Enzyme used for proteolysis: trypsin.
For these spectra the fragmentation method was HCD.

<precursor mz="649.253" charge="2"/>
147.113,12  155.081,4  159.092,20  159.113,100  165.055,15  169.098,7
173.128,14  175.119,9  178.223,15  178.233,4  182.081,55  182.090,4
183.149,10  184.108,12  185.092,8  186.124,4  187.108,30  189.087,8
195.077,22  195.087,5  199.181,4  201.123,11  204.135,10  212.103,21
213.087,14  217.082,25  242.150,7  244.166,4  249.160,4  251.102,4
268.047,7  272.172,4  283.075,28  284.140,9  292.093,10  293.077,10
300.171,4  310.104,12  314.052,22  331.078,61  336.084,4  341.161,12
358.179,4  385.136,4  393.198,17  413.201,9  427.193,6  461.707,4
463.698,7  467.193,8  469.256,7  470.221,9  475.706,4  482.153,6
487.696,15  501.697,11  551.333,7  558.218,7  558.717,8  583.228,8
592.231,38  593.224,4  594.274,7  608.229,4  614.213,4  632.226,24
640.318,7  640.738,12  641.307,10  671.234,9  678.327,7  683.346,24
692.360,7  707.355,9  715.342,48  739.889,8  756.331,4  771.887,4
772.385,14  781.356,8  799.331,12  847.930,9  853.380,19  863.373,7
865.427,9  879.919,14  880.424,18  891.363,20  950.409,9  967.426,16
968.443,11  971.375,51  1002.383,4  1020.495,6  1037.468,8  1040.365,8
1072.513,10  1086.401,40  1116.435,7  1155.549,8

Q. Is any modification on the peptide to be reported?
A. Yes. Modification entry: methylthio (MMTS) blocking on C10.

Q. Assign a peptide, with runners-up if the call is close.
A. NPDGDKGPWC(+45.99)Y
Probability correct: 0.99
Next best: none in contention

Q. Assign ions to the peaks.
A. {"159.092": "immonium W", "182.081": "y1", "184.108": "a2", "195.077": "b2-NH3", "212.103": "b2", "310.104": "b3-NH3", "331.078": "y2", "341.161": "GPW internal", "385.136": "PDGD internal", "469.256": "KGPW internal", "475.706": "b9-NH3²⁺", "482.153": "b5-NH3", "558.717": "b10²⁺", "583.228": "y10-H2O²⁺", "592.231": "y10²⁺", "614.213": "y4", "640.738": "parent-NH3²⁺", "671.234": "y5", "799.331": "y6", "950.409": "b9-NH3", "967.426": "b9", "971.375": "y8", "1086.401": "y9"}

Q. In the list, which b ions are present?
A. b2, b9 and b10.